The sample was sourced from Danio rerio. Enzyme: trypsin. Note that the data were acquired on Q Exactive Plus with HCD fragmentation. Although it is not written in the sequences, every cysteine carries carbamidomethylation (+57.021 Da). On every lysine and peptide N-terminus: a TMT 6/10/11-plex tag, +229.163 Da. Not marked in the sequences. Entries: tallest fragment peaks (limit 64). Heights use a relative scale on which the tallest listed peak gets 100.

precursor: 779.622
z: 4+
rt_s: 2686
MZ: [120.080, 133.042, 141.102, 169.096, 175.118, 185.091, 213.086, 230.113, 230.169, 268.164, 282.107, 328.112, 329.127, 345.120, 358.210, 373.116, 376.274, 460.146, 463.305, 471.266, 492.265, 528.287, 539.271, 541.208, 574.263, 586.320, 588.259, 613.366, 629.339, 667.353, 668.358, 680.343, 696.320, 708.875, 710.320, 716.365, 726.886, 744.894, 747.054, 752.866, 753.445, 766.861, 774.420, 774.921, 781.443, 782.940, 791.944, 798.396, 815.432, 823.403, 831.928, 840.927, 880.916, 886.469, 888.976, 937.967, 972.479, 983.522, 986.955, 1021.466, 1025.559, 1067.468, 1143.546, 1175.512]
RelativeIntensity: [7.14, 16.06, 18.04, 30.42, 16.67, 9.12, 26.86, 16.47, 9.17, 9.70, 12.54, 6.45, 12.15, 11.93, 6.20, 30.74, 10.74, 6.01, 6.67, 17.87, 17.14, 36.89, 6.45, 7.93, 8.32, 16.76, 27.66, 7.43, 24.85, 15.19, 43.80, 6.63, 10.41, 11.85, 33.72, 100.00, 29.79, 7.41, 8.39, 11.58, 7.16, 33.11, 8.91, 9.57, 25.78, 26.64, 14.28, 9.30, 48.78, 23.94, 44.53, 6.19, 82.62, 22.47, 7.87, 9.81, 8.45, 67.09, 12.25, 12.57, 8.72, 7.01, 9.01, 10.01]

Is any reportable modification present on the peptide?
Yes. Modification entry: phosphorylation on S4 and phosphorylation on S5.

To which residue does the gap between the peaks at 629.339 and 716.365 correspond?
They sit 87.026 apart, and that matches serine (S) (residue mass 87.032).

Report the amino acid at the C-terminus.
That is arginine (R).

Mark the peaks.
  175.118 y1 +R
  471.266 y4 +PAQ
  528.287 y5 +G
  629.339 y6 +T
  716.365 y7 +S
  815.432 y8 +V
  886.469 y9 +A
  983.522 y10 +P
  492.265 y10^2
  1143.546 y11 +C
  1175.512 b7
  588.259 b7^2
  710.320 b9^2 +PF
  766.861 b10^2 +L
  823.403 b11^2 +L
  880.916 b12^2 +D
  986.955 b14^2 +PD
  539.271 b7-H3PO4^2
  774.420 b11-H3PO4^2
  831.928 b12-H3PO4^2
  937.967 b14-H3PO4^2
  141.102 int PA-CO
  169.096 int PA
  185.091 int DP-CO
  213.086 int DP
  268.164 int GLP
  328.112 int DPD
  329.127 int CPA
  358.210 int LPF
  373.116 int PDC
  541.208 int PDCPA
  586.320 int PFLLD
  120.080 F immonium
  133.042 C(cam) immonium
  230.169 cleaved tag
  774.921 b11-H3PO4^2 iso1

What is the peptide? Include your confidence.
#1 ERRS[Phospho]S[Phospho]GLPFLLDPDCPAVSTGPAQR | secure

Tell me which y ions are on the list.
y1, y4, y5, y6, y7, y8, y9, y10 and y11.

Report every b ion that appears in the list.
b7, b9, b10, b11, b12 and b14.

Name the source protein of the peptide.
Protein scribble homolog (scrib, Q4H4B6), residues 841 to 865.

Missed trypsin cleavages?
2, C-terminal to R2 and R3.